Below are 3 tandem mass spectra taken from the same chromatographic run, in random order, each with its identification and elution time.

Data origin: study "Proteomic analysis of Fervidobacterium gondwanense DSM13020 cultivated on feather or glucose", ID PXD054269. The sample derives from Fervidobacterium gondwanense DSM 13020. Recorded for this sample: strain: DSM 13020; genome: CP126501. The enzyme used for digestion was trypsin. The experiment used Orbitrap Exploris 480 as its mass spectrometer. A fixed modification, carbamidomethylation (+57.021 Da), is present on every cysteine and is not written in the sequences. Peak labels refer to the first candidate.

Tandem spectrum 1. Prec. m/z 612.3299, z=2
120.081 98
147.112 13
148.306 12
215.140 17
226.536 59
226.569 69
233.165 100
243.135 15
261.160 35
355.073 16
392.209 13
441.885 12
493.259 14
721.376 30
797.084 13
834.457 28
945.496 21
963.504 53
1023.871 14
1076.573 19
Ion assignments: y1 +K at 147.11 | y4 +SGT at 392.21 | y5 +T at 493.26 | y7 +DL at 721.38 | y8 +I at 834.46 | y9 +E at 963.50 | y10 +L at 1076.57 | b2 +FL at 261.16 | y9-H2O at 945.50 | a2 at 233.17 | LT internal at 215.14 | LE internal at 243.14 | F immonium at 120.08
Interpretation: FLEIDLTSGTK (99%)
RT (min): 70.2

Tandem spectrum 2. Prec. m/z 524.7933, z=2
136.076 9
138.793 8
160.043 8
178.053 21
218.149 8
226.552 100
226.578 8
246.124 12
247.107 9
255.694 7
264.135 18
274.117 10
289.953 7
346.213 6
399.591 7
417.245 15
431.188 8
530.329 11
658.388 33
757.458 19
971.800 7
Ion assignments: y2 +AK at 218.15 | y4 +GA at 346.21 | y5 +A at 417.25 | y6 +L at 530.33 | y8 +GA at 658.39 | y9 +V at 757.46 | b2-H2O at 274.12 | b4-NH3 at 431.19 | a2 at 264.14 | Y immonium at 136.08
Interpretation: QYVGALAGAAK (99%)
RT (min): 32.4

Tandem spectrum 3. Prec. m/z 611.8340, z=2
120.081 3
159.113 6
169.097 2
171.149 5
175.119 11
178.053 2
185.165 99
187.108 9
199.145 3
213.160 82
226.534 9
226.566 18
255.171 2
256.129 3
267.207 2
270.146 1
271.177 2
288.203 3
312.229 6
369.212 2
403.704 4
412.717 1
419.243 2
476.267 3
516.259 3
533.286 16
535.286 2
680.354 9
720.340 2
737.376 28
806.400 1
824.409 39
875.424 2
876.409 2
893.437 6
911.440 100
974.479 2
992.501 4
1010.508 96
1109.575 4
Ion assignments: y1 +R at 175.12 | y2 +L at 288.20 | y3 +M at 419.24 | y4 +G at 476.27 | y5 +G at 533.29 | y6 +F at 680.35 | y7 +G at 737.38 | y8 +S at 824.41 | y9 +S at 911.44 | y10 +V at 1010.51 | y11 +V at 1109.58 | b2 +LV at 213.16 | b3 +V at 312.23 | y2-NH3 at 271.18 | y5-NH3 at 516.26 | y8-H2O at 806.40 | y8-H2O²⁺ at 403.70 | y9-H2O at 893.44 | y10-H2O at 992.50 | a2 at 185.17 | VS-CO internal at 159.11 | VS-H2O internal at 169.10 | VV-CO internal at 171.15 | VS internal at 187.11 | VV internal at 199.15 | F immonium at 120.08
Interpretation: LVVSSGFGGMLR (99%)
RT (min): 69.2